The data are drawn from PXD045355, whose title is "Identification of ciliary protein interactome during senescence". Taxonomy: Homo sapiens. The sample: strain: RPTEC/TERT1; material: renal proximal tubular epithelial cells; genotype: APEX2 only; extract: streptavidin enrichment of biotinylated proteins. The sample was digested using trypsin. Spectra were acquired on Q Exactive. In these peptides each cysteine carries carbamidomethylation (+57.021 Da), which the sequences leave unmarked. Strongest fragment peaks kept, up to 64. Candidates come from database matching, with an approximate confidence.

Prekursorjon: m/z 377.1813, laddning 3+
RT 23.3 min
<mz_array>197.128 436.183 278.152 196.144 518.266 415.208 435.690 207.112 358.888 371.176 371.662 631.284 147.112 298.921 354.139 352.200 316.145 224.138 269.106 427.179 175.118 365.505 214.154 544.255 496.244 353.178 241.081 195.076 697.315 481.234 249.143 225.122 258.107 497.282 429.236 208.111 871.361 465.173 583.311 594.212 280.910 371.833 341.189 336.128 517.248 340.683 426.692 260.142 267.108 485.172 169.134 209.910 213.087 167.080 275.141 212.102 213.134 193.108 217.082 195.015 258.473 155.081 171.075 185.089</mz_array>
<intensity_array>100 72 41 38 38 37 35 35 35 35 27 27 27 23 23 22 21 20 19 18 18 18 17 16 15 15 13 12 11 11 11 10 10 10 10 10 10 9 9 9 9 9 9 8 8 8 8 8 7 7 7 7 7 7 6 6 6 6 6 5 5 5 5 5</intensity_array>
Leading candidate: QIQESEHMK (prob. 0.99)
Modifications: none | Molecular formula: C46H76N14O17S | Share of listed intensity explained: 50% | Cleavages seen: 5 of 8 | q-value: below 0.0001 | Species: Homo sapiens | Measured neutral mass: 1128.522 Da | Stretches of unproven order: Q1-E4
Marked peaks: 436.18 y7-NH3++, 278.15 y2, 415.21 y3, 435.69 y7-H2O++, 371.18 precursor-H2O+++, 371.66 y6-H2O++, 631.28 y5, 147.11 y1, 354.14 int(SEH), 352.20 b3-H2O, 316.15 y5++, 224.14 b2-H2O, 269.11 int(HM), 214.15 a2, 544.26 y4, 353.18 b3-NH3, 697.32 b6-H2O, 481.23 b4-H2O, 225.12 b2-NH3, 258.11 int(QE), 208.11 y3++, 871.36 y7-NH3, 336.13 int(SEH-H2O), 426.69 b7++, 260.14 y2-H2O, 267.11 int(EH), 217.08 int(ES)